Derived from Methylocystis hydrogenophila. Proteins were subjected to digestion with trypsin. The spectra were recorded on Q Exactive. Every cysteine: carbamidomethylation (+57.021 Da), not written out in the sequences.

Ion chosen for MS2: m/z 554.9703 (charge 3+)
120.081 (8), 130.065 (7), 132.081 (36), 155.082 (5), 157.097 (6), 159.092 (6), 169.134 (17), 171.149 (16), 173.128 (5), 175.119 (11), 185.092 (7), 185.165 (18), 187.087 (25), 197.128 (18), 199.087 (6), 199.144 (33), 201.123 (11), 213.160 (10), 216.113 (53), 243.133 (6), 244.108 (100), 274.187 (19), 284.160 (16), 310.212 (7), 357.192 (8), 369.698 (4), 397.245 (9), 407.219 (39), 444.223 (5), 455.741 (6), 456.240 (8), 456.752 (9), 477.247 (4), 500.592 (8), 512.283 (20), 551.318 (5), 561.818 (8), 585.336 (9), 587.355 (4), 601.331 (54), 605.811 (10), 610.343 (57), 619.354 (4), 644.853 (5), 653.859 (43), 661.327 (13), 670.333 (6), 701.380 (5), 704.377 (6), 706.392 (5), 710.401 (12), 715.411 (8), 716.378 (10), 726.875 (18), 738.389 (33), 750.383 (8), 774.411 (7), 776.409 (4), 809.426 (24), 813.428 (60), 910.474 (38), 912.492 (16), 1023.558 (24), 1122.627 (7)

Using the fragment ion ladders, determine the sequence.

Charge 3+ and m/z 554.9703 put the neutral mass of the precursor at 1661.889 Da.

From the C-terminus, the y series, with water plus one proton (19.018) as its origin:
y1 175.119: +156.101 = R
y2 274.187: +99.068 = V
y(n) 601.331: +327.144 = a gap (residues unknown)
y(n) 738.389: +137.058 = H
y(n) 809.426: +71.037 = A
y(n) 910.474: +101.048 = T
y(n) 1023.558: +113.084 = L/I
y(n) 1122.627: +99.069 = V
Gap from the last y ion to MH+: 540.27 = a gap (residues unknown)

Start at 1.007 (a proton) and follow the b series from the N-terminus:
b2 244.108: +243.101 = a gap, perhaps D + Q, or E + N, or G + W
b3 357.192: +113.084 = L/I
b4 444.223: +87.031 = S

Joining the ladders at b 444.223 and y 1122.627: 97.05 = P

Reading, N- to C-terminus: [gap 243.101]LSPVLTAH[gap 327.144]VR (unresolved stretches are given as masses). L is written for L/I.

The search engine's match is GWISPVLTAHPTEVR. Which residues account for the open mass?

GW weighs 243.101, for the gap of 243.101.
PTE weighs 327.143, for the gap of 327.144.
The whole peptide comes to 1661.889 Da, against 1661.889 measured.

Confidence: 99%
Ions assigned:
int. SP-CO 157.097
imm W 159.092
int. PV-CO 169.134
int. IS-CO 173.128
y1+ 175.119
int. SP 185.092
int. VL-CO 185.165
int. PV 197.128
int. IS 201.123
int. VL 213.160
a2+ 216.113
b2+ 244.108
y2+ 274.187
int. SPV 284.160
int. PVL 310.212
b3+ 357.192
y6++ 369.698
int. ISPV 397.245
b4+ 444.223
y8++ 455.741
y9++ 512.283
y10++ 561.818
y5+ 601.331
y11++ 610.343
int. PVLTAH 619.354
y12-H2O++ 644.853
y12++ 653.859
y13++ 710.401
y6+ 738.389
y7+ 809.426
y8+ 910.474
y9+ 1023.558
y10+ 1122.627
Apparently also in the isolation window: VVVPMEALPR (2+, m/z 555.82): b2+ 199.144, y5+ 585.336, y6+ 716.378, y7+ 813.428, y8+ 912.492